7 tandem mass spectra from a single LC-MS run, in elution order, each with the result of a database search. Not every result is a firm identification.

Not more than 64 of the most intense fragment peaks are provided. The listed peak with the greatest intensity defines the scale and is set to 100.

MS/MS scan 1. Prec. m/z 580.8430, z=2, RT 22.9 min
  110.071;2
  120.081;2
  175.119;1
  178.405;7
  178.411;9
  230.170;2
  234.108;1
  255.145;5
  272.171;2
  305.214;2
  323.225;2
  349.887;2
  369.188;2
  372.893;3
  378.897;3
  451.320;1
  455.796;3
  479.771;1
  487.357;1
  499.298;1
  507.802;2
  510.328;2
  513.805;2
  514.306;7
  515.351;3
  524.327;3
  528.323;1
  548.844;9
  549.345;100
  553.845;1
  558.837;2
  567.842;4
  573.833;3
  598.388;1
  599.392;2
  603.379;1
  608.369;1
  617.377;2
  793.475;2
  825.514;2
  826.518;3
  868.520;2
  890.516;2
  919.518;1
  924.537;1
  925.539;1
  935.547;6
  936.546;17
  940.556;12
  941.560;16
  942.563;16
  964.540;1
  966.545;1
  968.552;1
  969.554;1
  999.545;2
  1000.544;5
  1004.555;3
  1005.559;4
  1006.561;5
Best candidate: (+304.21)-PLM(+15.99)LNPR (prob. 65%)
Annotation:
  110.071;2 ?
  120.081;2 ?
  175.119;1 y1
  178.405;7 ?
  178.411;9 ?
  230.170;2 ?
  234.108;1 ?
  255.145;5 y2-NH3
  272.171;2 y2
  305.214;2 tag ion
  323.225;2 ?
  349.887;2 ?
  369.188;2 y3-NH3
  372.893;3 ?
  378.897;3 ?
  451.320;1 ?
  455.796;3 ?
  479.771;1 ?
  487.357;1 a2
  499.298;1 y4
  507.802;2 ?
  510.328;2 ?
  513.805;2 ?
  514.306;7 ?
  515.351;3 b2
  524.327;3 ?
  528.323;1 ?
  548.844;9 prec-CH4SO 2+
  549.345;100 ?
  553.845;1 ?
  558.837;2 ?
  567.842;4 ?
  573.833;3 ?
  598.388;1 b3-CH4SO
  599.392;2 ?
  603.379;1 ?
  608.369;1 ?
  617.377;2 ?
  793.475;2 ?
  825.514;2 b5-CH4SO
  826.518;3 ?
  868.520;2 ?
  890.516;2 ?
  919.518;1 ?
  924.537;1 ?
  925.539;1 ?
  935.547;6 ?
  936.546;17 ?
  940.556;12 ?
  941.560;16 ?
  942.563;16 ?
  964.540;1 ?
  966.545;1 ?
  968.552;1 b6-H2O
  969.554;1 b6-NH3
  999.545;2 ?
  1000.544;5 ?
  1004.555;3 ?
  1005.559;4 ?
  1006.561;5 ?

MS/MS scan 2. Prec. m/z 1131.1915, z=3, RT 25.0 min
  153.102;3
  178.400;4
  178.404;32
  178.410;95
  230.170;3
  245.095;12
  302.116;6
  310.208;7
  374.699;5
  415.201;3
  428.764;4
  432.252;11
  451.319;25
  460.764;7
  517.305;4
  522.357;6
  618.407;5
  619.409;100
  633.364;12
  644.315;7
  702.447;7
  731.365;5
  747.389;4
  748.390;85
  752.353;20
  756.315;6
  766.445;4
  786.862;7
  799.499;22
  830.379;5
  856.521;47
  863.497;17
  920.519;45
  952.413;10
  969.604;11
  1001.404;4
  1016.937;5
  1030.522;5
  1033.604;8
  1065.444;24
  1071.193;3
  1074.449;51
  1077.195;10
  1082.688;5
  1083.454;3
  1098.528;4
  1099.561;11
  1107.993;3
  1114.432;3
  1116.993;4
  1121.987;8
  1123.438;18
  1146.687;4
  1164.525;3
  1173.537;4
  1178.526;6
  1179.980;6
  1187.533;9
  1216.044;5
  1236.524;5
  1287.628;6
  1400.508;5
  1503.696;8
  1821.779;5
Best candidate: (+304.21)-GRDDPGQQETDS(+79.97)SEDEDIIGPM(+15.99)PAK(+304.21) (prob. 85%) / (+304.21)-GRDDPGQQETDSS(+79.97)EDEDIIGPM(+15.99)PAK(+304.21) (prob. 10%)
These differ only in where the modification sits.
Annotation (top candidate):
  153.102;3 ?
  178.400;4 ?
  178.404;32 ?
  178.410;95 ?
  230.170;3 ?
  245.095;12 internal-PM(+15.99)
  302.116;6 internal-GPM(+15.99)
  310.208;7 y3 2+
  374.699;5 b4 2+
  415.201;3 internal-IGPM(+15.99)
  428.764;4 y6-CH4SO 2+
  432.252;11 y5 2+
  451.319;25 y1
  460.764;7 y6 2+
  517.305;4 y7 2+
  522.357;6 y2
  618.407;5 ?
  619.409;100 y3
  633.364;12 b3
  644.315;7 b9 2+
  702.447;7 y4-CH4SO
  731.365;5 b4-NH3
  747.389;4 ?
  748.390;85 b4
  752.353;20 b11 2+
  756.315;6 ?
  766.445;4 y4
  786.862;7 b12-H3PO4 2+
  799.499;22 y5-CH4SO
  830.379;5 b13-H3PO4 2+
  856.521;47 y6-CH4SO
  863.497;17 y5
  920.519;45 y6
  952.413;10 b15-H3PO4 2+
  969.604;11 y7-CH4SO
  1001.404;4 b15 2+
  1016.937;5 b16-H3PO4 2+
  1030.522;5 b7
  1033.604;8 y7
  1065.444;24 ?
  1071.193;3 ?
  1074.449;51 b17-H3PO4 2+
  1077.195;10 ?
  1082.688;5 y8-CH4SO
  1083.454;3 ?
  1098.528;4 prec-H3PO4 3+
  1099.561;11 ?
  1107.993;3 ?
  1114.432;3 b17-H2O 2+
  1116.993;4 ?
  1121.987;8 ?
  1123.438;18 b17 2+
  1146.687;4 y8
  1164.525;3 ?
  1173.537;4 ?
  1178.526;6 ?
  1179.980;6 b18 2+
  1187.533;9 b19-H3PO4 2+
  1216.044;5 b20-H3PO4 2+
  1236.524;5 b19 2+
  1287.628;6 b9
  1400.508;5 ?
  1503.696;8 b11
  1821.779;5 ?

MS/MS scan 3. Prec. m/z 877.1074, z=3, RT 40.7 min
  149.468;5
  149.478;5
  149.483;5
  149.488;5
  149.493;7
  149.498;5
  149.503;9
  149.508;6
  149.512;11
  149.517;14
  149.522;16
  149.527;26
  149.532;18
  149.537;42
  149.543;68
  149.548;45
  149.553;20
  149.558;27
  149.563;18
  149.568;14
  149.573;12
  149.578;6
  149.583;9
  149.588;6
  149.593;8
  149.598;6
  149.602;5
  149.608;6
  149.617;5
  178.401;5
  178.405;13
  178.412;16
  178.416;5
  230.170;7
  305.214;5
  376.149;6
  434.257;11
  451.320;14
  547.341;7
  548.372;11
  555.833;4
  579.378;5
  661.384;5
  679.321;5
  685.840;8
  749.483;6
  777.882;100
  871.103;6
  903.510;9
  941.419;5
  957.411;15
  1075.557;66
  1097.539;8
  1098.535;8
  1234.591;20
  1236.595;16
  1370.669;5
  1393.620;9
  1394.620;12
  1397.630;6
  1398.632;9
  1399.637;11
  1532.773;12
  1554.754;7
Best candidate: (+304.21)-ELGGLEGDPSPEEDEGIQK(+304.21) with a sodium ion in place of a proton (+21.982 Da) (unlocalised) (prob. 90%)
Annotation:
  149.468;5 ?
  149.478;5 ?
  149.483;5 ?
  149.488;5 ?
  149.493;7 ?
  149.498;5 ?
  149.503;9 ?
  149.508;6 ?
  149.512;11 ?
  149.517;14 ?
  149.522;16 ?
  149.527;26 ?
  149.532;18 ?
  149.537;42 ?
  149.543;68 ?
  149.548;45 ?
  149.553;20 ?
  149.558;27 ?
  149.563;18 ?
  149.568;14 ?
  149.573;12 ?
  149.578;6 ?
  149.583;9 ?
  149.588;6 ?
  149.593;8 ?
  149.598;6 ?
  149.602;5 ?
  149.608;6 ?
  149.617;5 ?
  178.401;5 ?
  178.405;13 ?
  178.412;16 ?
  178.416;5 ?
  230.170;7 ?
  305.214;5 tag ion
  376.149;6 ?
  434.257;11 b1
  451.320;14 y1
  547.341;7 b2
  548.372;11 ?
  555.833;4 ?
  579.378;5 y2
  661.384;5 b4
  679.321;5 ?
  685.840;8 y9 2+
  749.483;6 y4
  777.882;100 y11 2+
  871.103;6 prec-H2O 3+
  903.510;9 b6
  941.419;5 ?
  957.411;15 ?
  1075.557;66 b8
  1097.539;8 ?
  1098.535;8 y18 2+
  1234.591;20 ?
  1236.595;16 ?
  1370.669;5 y9
  1393.620;9 ?
  1394.620;12 ?
  1397.630;6 ?
  1398.632;9 ?
  1399.637;11 ?
  1532.773;12 ?
  1554.754;7 y11

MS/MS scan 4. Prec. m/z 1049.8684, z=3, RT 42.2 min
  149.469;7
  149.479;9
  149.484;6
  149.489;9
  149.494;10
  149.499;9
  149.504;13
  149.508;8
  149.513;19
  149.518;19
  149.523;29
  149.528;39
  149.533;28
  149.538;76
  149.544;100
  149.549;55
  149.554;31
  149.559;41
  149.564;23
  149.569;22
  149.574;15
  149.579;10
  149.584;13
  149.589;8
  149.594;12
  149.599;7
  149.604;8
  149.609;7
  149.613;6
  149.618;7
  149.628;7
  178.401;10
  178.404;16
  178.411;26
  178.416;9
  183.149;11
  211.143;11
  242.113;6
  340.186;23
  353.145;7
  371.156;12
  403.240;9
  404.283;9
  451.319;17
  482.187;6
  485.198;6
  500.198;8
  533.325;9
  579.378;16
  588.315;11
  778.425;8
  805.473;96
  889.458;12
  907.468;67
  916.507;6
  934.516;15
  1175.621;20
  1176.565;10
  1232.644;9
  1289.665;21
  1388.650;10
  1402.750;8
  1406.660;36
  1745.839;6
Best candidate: (+304.21)-VETGSEPGDTEPLELGGP(+15.99)GAEPEQK(+304.21) (prob. 70%)
Annotation:
  149.469;7 ?
  149.479;9 ?
  149.484;6 ?
  149.489;9 ?
  149.494;10 ?
  149.499;9 ?
  149.504;13 ?
  149.508;8 ?
  149.513;19 ?
  149.518;19 ?
  149.523;29 ?
  149.528;39 ?
  149.533;28 ?
  149.538;76 ?
  149.544;100 ?
  149.549;55 ?
  149.554;31 ?
  149.559;41 ?
  149.564;23 ?
  149.569;22 ?
  149.574;15 ?
  149.579;10 ?
  149.584;13 ?
  149.589;8 ?
  149.594;12 ?
  149.599;7 ?
  149.604;8 ?
  149.609;7 ?
  149.613;6 ?
  149.618;7 ?
  149.628;7 ?
  178.401;10 ?
  178.404;16 ?
  178.411;26 ?
  178.416;9 ?
  183.149;11 ?
  211.143;11 ?
  242.113;6 internal-P(+15.99)GA
  340.186;23 internal-EPL
  353.145;7 ?
  371.156;12 internal-GSEP
  403.240;9 y4 2+
  404.283;9 b1
  451.319;17 y1
  482.187;6 ?
  485.198;6 ?
  500.198;8 internal-PGDTE
  533.325;9 b2
  579.378;16 y2
  588.315;11 y8 2+
  778.425;8 b5
  805.473;96 y4
  889.458;12 b6-H2O
  907.468;67 b6
  916.507;6 y5-H2O
  934.516;15 y5
  1175.621;20 y8
  1176.565;10 b9
  1232.644;9 y9
  1289.665;21 y10
  1388.650;10 b11-H2O
  1402.750;8 y11
  1406.660;36 b11
  1745.839;6 b14

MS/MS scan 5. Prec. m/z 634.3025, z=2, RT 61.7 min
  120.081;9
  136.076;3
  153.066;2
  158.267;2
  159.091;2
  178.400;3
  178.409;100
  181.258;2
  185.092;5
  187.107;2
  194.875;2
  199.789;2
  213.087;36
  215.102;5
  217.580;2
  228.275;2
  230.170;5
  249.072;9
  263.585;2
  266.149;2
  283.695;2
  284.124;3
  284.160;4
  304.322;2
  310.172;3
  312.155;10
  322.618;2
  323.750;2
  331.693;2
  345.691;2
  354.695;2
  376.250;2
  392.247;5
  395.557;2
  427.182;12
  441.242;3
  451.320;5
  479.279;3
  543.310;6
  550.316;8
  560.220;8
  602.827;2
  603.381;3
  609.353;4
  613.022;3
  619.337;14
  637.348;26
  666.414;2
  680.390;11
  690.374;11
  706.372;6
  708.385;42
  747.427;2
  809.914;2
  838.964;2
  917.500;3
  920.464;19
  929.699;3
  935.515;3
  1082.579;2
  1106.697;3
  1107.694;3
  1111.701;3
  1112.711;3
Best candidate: (+304.21)-SSASAPDVDD (prob. 99%)
Annotation:
  120.081;9 ?
  136.076;3 ?
  153.066;2 ?
  158.267;2 ?
  159.091;2 ?
  178.400;3 ?
  178.409;100 ?
  181.258;2 ?
  185.092;5 ?
  187.107;2 ?
  194.875;2 ?
  199.789;2 ?
  213.087;36 ?
  215.102;5 ?
  217.580;2 ?
  228.275;2 ?
  230.170;5 ?
  249.072;9 y2
  263.585;2 ?
  266.149;2 ?
  283.695;2 ?
  284.124;3 internal-APD
  284.160;4 ?
  304.322;2 ?
  310.172;3 ?
  312.155;10 internal-PDV
  322.618;2 ?
  323.750;2 ?
  331.693;2 ?
  345.691;2 ?
  354.695;2 ?
  376.250;2 ?
  392.247;5 b1
  395.557;2 ?
  427.182;12 internal-PDVD
  441.242;3 ?
  451.320;5 ?
  479.279;3 b2
  543.310;6 ?
  550.316;8 b3
  560.220;8 y5
  602.827;2 ?
  603.381;3 ?
  609.353;4 a4
  613.022;3 ?
  619.337;14 b4-H2O
  637.348;26 b4
  666.414;2 ?
  680.390;11 a5
  690.374;11 b5-H2O
  706.372;6 ?
  708.385;42 b5
  747.427;2 ?
  809.914;2 ?
  838.964;2 ?
  917.500;3 ?
  920.464;19 b7
  929.699;3 ?
  935.515;3 ?
  1082.579;2 ?
  1106.697;3 ?
  1107.694;3 ?
  1111.701;3 ?
  1112.711;3 ?

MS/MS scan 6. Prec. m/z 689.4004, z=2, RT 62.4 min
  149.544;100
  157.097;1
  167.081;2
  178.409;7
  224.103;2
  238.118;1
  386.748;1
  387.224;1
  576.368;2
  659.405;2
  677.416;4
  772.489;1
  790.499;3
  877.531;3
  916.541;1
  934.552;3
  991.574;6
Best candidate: (+304.21)-ASLTLSGGPSAL (prob. 99%)
Annotation:
  149.544;100 ?
  157.097;1 ?
  167.081;2 ?
  178.409;7 ?
  224.103;2 ?
  238.118;1 ?
  386.748;1 ?
  387.224;1 y4
  576.368;2 b3
  659.405;2 b4-H2O
  677.416;4 b4
  772.489;1 b5-H2O
  790.499;3 b5
  877.531;3 b6
  916.541;1 b7-H2O
  934.552;3 b7
  991.574;6 b8

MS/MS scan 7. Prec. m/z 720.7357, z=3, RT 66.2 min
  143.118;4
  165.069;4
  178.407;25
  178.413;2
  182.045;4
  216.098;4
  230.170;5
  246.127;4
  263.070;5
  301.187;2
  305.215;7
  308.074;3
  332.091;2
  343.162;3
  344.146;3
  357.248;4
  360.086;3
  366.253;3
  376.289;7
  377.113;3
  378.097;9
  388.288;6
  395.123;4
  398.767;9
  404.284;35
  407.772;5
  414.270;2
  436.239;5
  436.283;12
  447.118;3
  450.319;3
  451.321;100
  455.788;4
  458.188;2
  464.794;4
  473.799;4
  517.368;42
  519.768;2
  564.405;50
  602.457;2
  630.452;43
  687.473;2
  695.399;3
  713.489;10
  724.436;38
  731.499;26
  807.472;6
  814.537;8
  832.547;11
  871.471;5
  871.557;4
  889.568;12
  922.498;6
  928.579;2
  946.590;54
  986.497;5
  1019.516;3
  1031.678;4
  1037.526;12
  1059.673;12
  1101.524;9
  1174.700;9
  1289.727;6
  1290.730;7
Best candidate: (+304.21)-VILTTGGIDDM(+15.99)C(+57.02)LK(+304.21) (prob. 99%)
Annotation:
  143.118;4 ?
  165.069;4 ?
  178.407;25 ?
  178.413;2 ?
  182.045;4 ?
  216.098;4 internal-TGG
  230.170;5 ?
  246.127;4 ?
  263.070;5 internal-DM(+15.99)
  301.187;2 ?
  305.215;7 tag ion
  308.074;3 internal-M(+15.99)C(+57.02)
  332.091;2 ?
  343.162;3 internal-GGID
  344.146;3 internal-IDD
  357.248;4 ?
  360.086;3 ?
  366.253;3 ?
  376.289;7 a1
  377.113;3 ?
  378.097;9 internal-DDM(+15.99)
  388.288;6 ?
  395.123;4 ?
  398.767;9 ?
  404.284;35 b1
  407.772;5 ?
  414.270;2 ?
  436.239;5 y4 2+
  436.283;12 ?
  447.118;3 ?
  450.319;3 ?
  451.321;100 y1
  455.788;4 ?
  458.188;2 ?
  464.794;4 ?
  473.799;4 ?
  517.368;42 b2
  519.768;2 ?
  564.405;50 y2
  602.457;2 a3
  630.452;43 b3
  687.473;2 ?
  695.399;3 ?
  713.489;10 b4-H2O
  724.436;38 y3
  731.499;26 b4
  807.472;6 y4-CH4SO
  814.537;8 b5-H2O
  832.547;11 b5
  871.471;5 y4
  871.557;4 b6-H2O
  889.568;12 b6
  922.498;6 y5-CH4SO
  928.579;2 b7-H2O
  946.590;54 b7
  986.497;5 y5
  1019.516;3 ?
  1031.678;4 a8
  1037.526;12 y6-CH4SO
  1059.673;12 b8
  1101.524;9 y6
  1174.700;9 b9
  1289.727;6 b10
  1290.730;7 b10 13C

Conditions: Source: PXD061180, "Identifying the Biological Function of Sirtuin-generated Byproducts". The analysed material came from Homo sapiens. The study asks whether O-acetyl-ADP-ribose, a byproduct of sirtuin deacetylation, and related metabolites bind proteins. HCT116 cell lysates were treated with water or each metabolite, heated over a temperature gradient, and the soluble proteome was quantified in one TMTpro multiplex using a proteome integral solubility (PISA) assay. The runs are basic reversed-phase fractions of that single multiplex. Experimental condition: strain: HCT116; material: cell lysate; extract: soluble fraction after 48-58 °C heat gradient; multiplexed treatments: water control, O-acetyl-ADP-ribose, ADP-ribose, nicotinamide, NAD, AMP (1 mM each). Digestion protease: trypsin. Run on Orbitrap Fusion Lumos, fragmented with HCD.